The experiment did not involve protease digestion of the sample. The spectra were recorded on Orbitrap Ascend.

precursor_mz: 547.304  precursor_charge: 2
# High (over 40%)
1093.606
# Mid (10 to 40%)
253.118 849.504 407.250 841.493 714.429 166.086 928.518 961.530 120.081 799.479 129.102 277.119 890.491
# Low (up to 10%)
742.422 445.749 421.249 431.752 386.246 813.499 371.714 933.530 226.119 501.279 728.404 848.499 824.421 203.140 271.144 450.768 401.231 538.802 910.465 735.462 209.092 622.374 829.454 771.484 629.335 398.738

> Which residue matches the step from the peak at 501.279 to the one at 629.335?
Difference 128.056, in line with glutamine (Q) (residue mass 128.059).

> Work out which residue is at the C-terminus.
That is phenylalanine (F).

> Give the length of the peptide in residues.
9 residues in total.

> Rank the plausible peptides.
- RKTDQLVSF (prob. 99%)

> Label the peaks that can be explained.
120.081 → imm F
166.086 → y1
253.118 → y2
371.714 → b6++
386.246 → b3
421.249 → b7++
501.279 → b4
629.335 → b5
714.429 → a6
742.422 → b6
813.499 → a7
841.493 → b7
928.518 → b8
1093.606 → precursor

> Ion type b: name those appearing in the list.
b3, b4, b5, b6, b7 and b8.

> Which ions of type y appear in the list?
y1 and y2.